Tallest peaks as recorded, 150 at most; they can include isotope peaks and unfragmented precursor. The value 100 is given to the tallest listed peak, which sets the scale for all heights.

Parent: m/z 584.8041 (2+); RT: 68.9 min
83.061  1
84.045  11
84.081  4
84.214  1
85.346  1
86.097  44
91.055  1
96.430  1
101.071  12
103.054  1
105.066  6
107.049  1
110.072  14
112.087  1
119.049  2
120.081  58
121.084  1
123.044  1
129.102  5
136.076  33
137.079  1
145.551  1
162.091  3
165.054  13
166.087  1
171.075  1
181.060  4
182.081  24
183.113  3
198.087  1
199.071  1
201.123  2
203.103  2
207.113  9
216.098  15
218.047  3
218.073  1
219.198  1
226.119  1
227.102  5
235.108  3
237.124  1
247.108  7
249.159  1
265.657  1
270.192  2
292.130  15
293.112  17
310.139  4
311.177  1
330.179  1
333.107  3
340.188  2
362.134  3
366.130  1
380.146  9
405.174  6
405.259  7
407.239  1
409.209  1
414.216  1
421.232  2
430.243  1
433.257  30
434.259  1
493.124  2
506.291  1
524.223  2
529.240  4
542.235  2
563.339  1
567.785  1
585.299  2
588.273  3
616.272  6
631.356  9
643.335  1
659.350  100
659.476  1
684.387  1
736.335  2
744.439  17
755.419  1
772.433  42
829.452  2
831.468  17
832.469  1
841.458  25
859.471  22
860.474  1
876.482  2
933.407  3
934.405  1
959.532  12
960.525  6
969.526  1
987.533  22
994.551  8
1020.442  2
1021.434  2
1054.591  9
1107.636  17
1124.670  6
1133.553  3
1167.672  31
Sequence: RLYPELSQY (0.99)
Mods: none
Formula: C54H81N13O16
Explained intensity: 64%
Bonds covered: 7 of 8
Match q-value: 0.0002
Neutral mass: 1167.594 Da
Annotation:
* 182.08 = y1+
* 310.14 = y2+
* 270.19 = b2+
* 433.26 = b3+
* 265.66 = b4++
* 659.35 = b5+
* 330.18 = b5++
* 772.43 = b6+
* 859.47 = b7+
* 987.53 = b8+
* 292.13 = y2-H2O+
* 293.11 = y2-NH3+
* 380.15 = y3-NH3+
* 841.46 = b7-H2O+
* 421.23 = b7-H2O++
* 405.26 = a3+
* 631.36 = a5+
* 744.44 = a6+
* 831.47 = a7+
* 959.53 = a8+
* 183.11 = LS-H2O internal
* 198.09 = SQ-H2O internal
* 201.12 = LS internal
* 216.10 = SQ internal
* 227.10 = PE internal
* 340.19 = PEL internal
* 84.05 = Imm-E-H2O
* 86.10 = Imm-L/I
* 101.07 = Imm-Q
* 112.09 = Imm-R-NH3
* 136.08 = Imm-Y
* 137.08 = Imm-Y 13C
* 434.26 = b3+ 13C
* 832.47 = a7+ 13C
* 860.47 = b7+ 13C

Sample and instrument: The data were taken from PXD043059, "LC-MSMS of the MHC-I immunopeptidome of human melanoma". The origin of the sample is Homo sapiens. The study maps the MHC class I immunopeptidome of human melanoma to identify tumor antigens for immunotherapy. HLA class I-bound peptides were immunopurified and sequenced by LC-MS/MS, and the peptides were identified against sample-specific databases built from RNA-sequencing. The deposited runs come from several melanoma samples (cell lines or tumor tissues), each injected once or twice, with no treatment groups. The sample: extract: MHC class I immunoprecipitated peptides. No enzymatic digestion preceded the measurement of these peptides. Instrument = orbitrap.